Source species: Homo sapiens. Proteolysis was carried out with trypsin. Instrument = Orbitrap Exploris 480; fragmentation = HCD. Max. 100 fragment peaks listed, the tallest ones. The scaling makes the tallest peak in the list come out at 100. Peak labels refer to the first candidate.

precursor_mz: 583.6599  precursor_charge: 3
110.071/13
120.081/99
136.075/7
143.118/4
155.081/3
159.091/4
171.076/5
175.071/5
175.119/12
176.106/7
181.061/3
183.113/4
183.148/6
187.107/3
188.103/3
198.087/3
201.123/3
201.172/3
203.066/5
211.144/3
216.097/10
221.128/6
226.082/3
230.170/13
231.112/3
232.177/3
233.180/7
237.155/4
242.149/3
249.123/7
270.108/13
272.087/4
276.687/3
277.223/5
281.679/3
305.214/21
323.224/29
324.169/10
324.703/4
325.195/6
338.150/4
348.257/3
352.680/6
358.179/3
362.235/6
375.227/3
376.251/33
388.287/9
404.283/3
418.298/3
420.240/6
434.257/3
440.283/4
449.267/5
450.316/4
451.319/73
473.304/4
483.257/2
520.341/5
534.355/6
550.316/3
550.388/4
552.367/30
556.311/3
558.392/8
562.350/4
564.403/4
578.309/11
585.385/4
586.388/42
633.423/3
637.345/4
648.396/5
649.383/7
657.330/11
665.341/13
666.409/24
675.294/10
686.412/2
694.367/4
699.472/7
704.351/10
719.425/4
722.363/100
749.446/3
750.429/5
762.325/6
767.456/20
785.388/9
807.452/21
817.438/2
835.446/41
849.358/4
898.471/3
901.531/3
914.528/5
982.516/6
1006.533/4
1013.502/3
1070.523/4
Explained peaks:
m/z 451.32: y1+ +K[+304.2071]
m/z 552.37: y2+ +T
m/z 276.69: y2++
m/z 666.41: y3+ +N
m/z 767.46: y4+ +T
m/z 914.53: y5+ +F
m/z 694.37: y10++
m/z 362.24: b1+ +[+304.2071]-G
m/z 449.27: b2+ +S
m/z 578.31: b3+ +E
m/z 665.34: b4+ +S
m/z 722.36: b5+ +G
m/z 835.45: b6+ +I
m/z 982.52: b7+ +F
m/z 534.36: y2-H2O+
m/z 648.40: y3-H2O+
m/z 649.38: y3-NH3+
m/z 324.70: y3-H2O++
m/z 325.20: y3-NH3++
m/z 749.45: y4-H2O+
m/z 750.43: y4-NH3+
m/z 375.23: y4-H2O++
m/z 704.35: b5-H2O+
m/z 817.44: b6-H2O+
m/z 550.32: a3+
m/z 637.35: a4+
m/z 807.45: a6+
m/z 188.10: int TN-CO
m/z 198.09: int TN-H2O
m/z 216.10: int TN
m/z 221.13: int FT-CO
m/z 231.11: int FT-H2O
m/z 249.12: int FT
m/z 120.08: immonium F
m/z 305.21: intact tag
Shortlist:
1) [+304.2071]-GSESGIFTNTK[+304.2071], probability 0.99
PTMs: a TMTpro tag on the N-terminus and a TMTpro tag on K11
Calculated monoisotopic mass: 1747.9602 Da
Mass error: -1.3 ppm
Source protein: Fibrinogen alpha chain (FGA, P02671)
Residues: 548-558
Measured neutral mass: 1747.958 Da